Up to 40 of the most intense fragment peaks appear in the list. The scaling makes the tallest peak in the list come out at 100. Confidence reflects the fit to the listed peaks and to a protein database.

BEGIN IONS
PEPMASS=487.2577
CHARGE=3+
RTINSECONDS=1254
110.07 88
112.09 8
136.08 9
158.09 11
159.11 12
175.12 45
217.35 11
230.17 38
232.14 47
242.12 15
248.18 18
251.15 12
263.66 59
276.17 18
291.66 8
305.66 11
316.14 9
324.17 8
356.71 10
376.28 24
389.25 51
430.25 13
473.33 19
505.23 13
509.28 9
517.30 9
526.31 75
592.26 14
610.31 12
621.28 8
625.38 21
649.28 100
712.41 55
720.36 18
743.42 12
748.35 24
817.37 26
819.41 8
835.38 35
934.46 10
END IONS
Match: (+229.16)-DC(+57.02)SGVSVHLTR [secure]
Modified residues: a TMT 6/10/11-plex tag on the N-terminus and carbamidomethylation on C2
Calculated mass: 1458.7452 Da
Protein: Peptidylglycine alpha-amidating monooxygenase (Pam, P14925)
Residues: 185-195
Annotation: immonium H = 110.07, immonium R-17 = 112.09, y_1-17 = 158.09, y_1 = 175.12, whole tag = 230.17, HL internal = 251.15, y_4^2 = 263.66, y_2 = 276.17, SVH internal = 324.17, y_6^2 = 356.71, y_3 = 389.25, b_2 = 505.23, y_4-17 = 509.28, y_4 = 526.31, b_3 = 592.26, y_5 = 625.38, b_4 = 649.28, y_6 = 712.41, a_5 = 720.36, b_5 = 748.35, b_6-18 = 817.37, b_6 = 835.38, b_7 = 934.46

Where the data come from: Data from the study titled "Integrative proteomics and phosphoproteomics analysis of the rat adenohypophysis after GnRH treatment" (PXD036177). Sample source (organism): Rattus norvegicus. Conditions of this sample: material: adenohypophysis; multiplexed conditions: negative control and GnRH (gonadorelin) treated. Enzyme used for proteolysis: trypsin. Note that the data were acquired on Q Exactive HF with HCD fragmentation.